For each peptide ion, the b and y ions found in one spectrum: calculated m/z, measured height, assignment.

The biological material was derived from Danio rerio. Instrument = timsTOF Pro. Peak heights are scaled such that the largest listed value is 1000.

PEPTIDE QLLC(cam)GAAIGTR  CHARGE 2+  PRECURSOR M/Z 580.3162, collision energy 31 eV
m=242.150 i=764 <b2>
m=333.188 i=653 <y3>
m=355.234 i=681 <b3>
m=446.272 i=569 <y4>
m=515.265 i=528 <b4>
m=517.309 i=306 <y5>
m=588.346 i=542 <y6>
m=645.368 i=1000 <y7>
m=805.398 i=556 <y8>
m=827.444 i=306 <b8>
m=884.466 i=347 <b9>
m=918.483 i=486 <y9>
m=985.514 i=319 <b10>

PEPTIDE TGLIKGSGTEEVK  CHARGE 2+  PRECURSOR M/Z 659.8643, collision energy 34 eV
m=246.181 i=239 <y2>
m=272.160 i=455 <b3>
m=375.224 i=57 <y3>
m=385.245 i=421 <b4>
m=504.266 i=189 <y4>
m=513.340 i=91 <b5>
m=570.361 i=145 <b6>
m=605.314 i=131 <y5>
m=657.393 i=61 <b7>
m=662.336 i=84 <y6>
m=714.414 i=128 <b8>
m=749.368 i=195 <y7>
m=806.389 i=1000 <y8>
m=815.462 i=30 <b9>
m=934.484 i=556 <y9>
m=944.505 i=182 <b10>
m=1047.568 i=259 <y10>
m=1073.547 i=138 <b11>
m=1172.616 i=81 <b12>

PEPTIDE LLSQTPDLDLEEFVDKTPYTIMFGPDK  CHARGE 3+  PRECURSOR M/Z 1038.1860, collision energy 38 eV
m=227.175 i=354 <b2>
m=314.207 i=488 <b3>
m=359.193 i=276 <y3>
m=416.214 i=268 <y4>
m=442.266 i=213 <b4>
m=536.263 i=126 <y9 2+>
m=543.314 i=1000 <b5>
m=563.282 i=480 <y5>
m=635.313 i=354 <y11 2+>
m=640.366 i=165 <b6>
m=756.874 i=87 <y13 2+>
m=807.407 i=252 <y7>
m=879.942 i=87 <y15 2+>
m=1179.582 i=165 <y20 2+>
m=1269.618 i=71 <y11>
m=1285.622 i=157 <y22 2+>
m=1336.146 i=220 <y23 2+>

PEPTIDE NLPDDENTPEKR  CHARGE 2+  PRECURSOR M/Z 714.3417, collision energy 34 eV
m=228.134 i=459 <b2>
m=303.214 i=1000 <y2>
m=529.309 i=527 <y4>
m=630.357 i=446 <y5>
m=744.400 i=459 <y6>
m=873.442 i=122 <y7>
m=988.469 i=338 <y8>
m=1103.496 i=122 <y9>
m=1200.549 i=284 <y10>

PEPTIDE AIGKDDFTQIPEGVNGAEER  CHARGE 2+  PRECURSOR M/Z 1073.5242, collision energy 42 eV
m=304.162 i=592 <y2>
m=370.245 i=934 <b4>
m=433.204 i=158 <y3>
m=485.272 i=474 <b5>
m=504.241 i=500 <y4>
m=561.263 i=171 <y5>
m=600.299 i=671 <b6>
m=675.306 i=118 <y6>
m=747.367 i=276 <b7>
m=774.374 i=145 <y7>
m=831.396 i=553 <y8>
m=848.415 i=158 <b8>
m=960.438 i=290 <y9>
m=976.473 i=276 <b9>
m=1057.491 i=1000 <y10>
m=1089.557 i=645 <b10>
m=1170.575 i=382 <y11>
m=1298.634 i=750 <y12>
m=1315.653 i=434 <b12>
m=1372.674 i=290 <b13>
m=1399.681 i=118 <y13>

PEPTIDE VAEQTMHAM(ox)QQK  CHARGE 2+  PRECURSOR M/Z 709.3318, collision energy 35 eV
m=403.230 i=340 <y3>
m=428.214 i=468 <b4>
m=529.262 i=830 <b5>
m=550.265 i=234 <y4>
m=621.302 i=585 <y5>
m=660.302 i=1000 <b6>
m=758.361 i=479 <y6>
m=868.398 i=330 <b8>
m=889.402 i=372 <y7>
m=990.450 i=340 <y8>
m=1015.434 i=117 <b9>

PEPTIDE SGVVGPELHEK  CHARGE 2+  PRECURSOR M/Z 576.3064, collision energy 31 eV
m=244.129 i=145 <b3>
m=343.198 i=319 <b4>
m=400.219 i=211 <b5>
m=413.214 i=765 <y3>
m=497.272 i=313 <b6>
m=526.298 i=446 <y4>
m=655.341 i=84 <y5>
m=739.398 i=331 <b8>
m=752.394 i=223 <y6>
m=809.415 i=1000 <y7>
m=908.484 i=265 <y8>

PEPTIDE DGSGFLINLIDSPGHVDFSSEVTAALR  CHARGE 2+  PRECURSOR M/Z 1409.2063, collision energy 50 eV
m=464.178 i=250 <b5>
m=577.262 i=575 <b6>
m=630.393 i=1000 <y6>
m=759.436 i=675 <y7>
m=804.389 i=725 <b8>
m=1030.557 i=600 <b10>
m=1145.584 i=775 <b11>
m=1195.595 i=800 <y11>

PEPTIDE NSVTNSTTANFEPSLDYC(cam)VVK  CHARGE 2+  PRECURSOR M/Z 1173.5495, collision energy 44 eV
m=301.151 i=316 <b3>
m=345.250 i=547 <y3>
m=402.198 i=385 <b4>
m=505.280 i=299 <y4>
m=516.241 i=393 <b5>
m=603.273 i=325 <b6>
m=668.344 i=282 <y5>
m=704.321 i=77 <b7>
m=783.371 i=308 <y6>
m=805.369 i=316 <b8>
m=876.406 i=103 <b9>
m=896.455 i=77 <y7>
m=990.449 i=256 <b10>
m=1080.539 i=1000 <y9>
m=1137.517 i=94 <b11>
m=1209.582 i=308 <y10>
m=1266.560 i=248 <b12>
m=1470.693 i=85 <y12>
m=1563.729 i=222 <b15>

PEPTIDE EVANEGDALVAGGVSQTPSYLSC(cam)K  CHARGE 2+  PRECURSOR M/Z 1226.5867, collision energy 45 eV
m=300.155 i=39 <b3>
m=307.143 i=117 <y2>
m=394.175 i=703 <y3>
m=414.198 i=153 <b4>
m=507.260 i=378 <y4>
m=543.241 i=243 <b5>
m=600.262 i=108 <b6>
m=670.323 i=195 <y5>
m=715.289 i=219 <b7>
m=757.355 i=30 <y6>
m=786.326 i=174 <b8>
m=854.408 i=1000 <y7>
m=899.411 i=387 <b9>
m=955.455 i=532 <y8>
m=998.479 i=525 <b10>
m=1069.516 i=309 <b11>
m=1083.514 i=225 <y9>
m=1126.537 i=63 <b12>
m=1170.546 i=273 <y10>
m=1183.559 i=111 <b13>
m=1269.614 i=33 <y11>
m=1282.627 i=87 <b14>
m=1326.636 i=60 <y12>
m=1369.659 i=123 <b15>
m=1383.657 i=93 <y13>
m=1454.694 i=63 <y14>
m=1497.718 i=66 <b16>
m=1553.763 i=87 <y15>
m=1598.766 i=27 <b17>
m=1666.847 i=120 <y16>

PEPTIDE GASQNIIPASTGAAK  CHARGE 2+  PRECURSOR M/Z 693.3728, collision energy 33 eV
m=344.156 i=253 <b4>
m=447.256 i=735 <y5>
m=458.199 i=108 <b5>
m=534.288 i=385 <y6>
m=571.283 i=217 <b6>
m=684.367 i=1000 <b7>
m=702.378 i=265 <y8>
m=815.462 i=410 <y9>
m=852.457 i=277 <b9>
m=928.546 i=687 <y10>
m=1042.589 i=614 <y11>

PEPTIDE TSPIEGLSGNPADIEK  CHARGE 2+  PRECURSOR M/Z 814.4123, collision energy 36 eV
m=276.155 i=233 <y2>
m=286.140 i=133 <b3>
m=389.239 i=656 <y3>
m=399.224 i=1000 <b4>
m=504.266 i=278 <y4>
m=528.266 i=367 <b5>
m=575.304 i=389 <y5>
m=585.288 i=645 <b6>
m=672.356 i=533 <y6>
m=698.372 i=133 <b7>
m=785.404 i=256 <b8>
m=786.399 i=522 <y7>
m=842.425 i=100 <b9>
m=843.421 i=233 <y8>
m=930.453 i=755 <y9>
m=956.468 i=389 <b10>
m=1043.537 i=100 <y10>
m=1100.558 i=578 <y11>
m=1229.601 i=400 <y12>
m=1352.669 i=100 <b14>